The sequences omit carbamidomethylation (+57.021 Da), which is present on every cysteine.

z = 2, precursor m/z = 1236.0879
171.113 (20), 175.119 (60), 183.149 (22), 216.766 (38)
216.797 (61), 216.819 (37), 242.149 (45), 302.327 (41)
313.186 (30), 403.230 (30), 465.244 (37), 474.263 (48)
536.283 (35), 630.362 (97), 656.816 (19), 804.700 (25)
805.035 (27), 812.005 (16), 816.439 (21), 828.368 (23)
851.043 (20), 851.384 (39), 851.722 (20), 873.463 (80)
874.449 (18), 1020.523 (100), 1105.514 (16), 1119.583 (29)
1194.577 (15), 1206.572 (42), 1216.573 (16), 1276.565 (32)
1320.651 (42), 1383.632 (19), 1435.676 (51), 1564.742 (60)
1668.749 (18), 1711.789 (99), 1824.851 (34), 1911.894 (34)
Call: GIAACSSLFEDNSVFGWGVALDR [0.99]
Modified residues: only the fixed ones
Chemical formula: C109H163N29O35S
Calculated mass: 2470.1587 Da
Intensity explained: 56%
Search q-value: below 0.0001
Species: Giardia duodenalis
Order not fixed by the main ion series: G1-I2, C5-S6, S7-L8, N12-S13, G18-V19, L21-D22
Assigned peaks:
- 171.11: b2
- 175.12: y1
- 242.15: b3
- 313.19: b4
- 403.23: y3
- 474.26: y4
- 630.36: y6
- 816.44: y7
- 873.46: y8
- 1020.52: y9
- 1119.58: y10
- 1320.65: y12
- 1435.68: y13
- 1564.74: y14
- 1711.79: y15
- 1911.89: y17

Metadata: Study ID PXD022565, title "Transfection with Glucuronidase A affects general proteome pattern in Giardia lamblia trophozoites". The sample was taken from Giardia duodenalis assemblage B. Recorded for this sample: strain: WBC6; material: trophozoites; genotype: wild type (untransfected); medium: modified TYI-S-33. The digesting enzyme was trypsin. MS instrument: Q Exactive HF | fragmentation: HCD.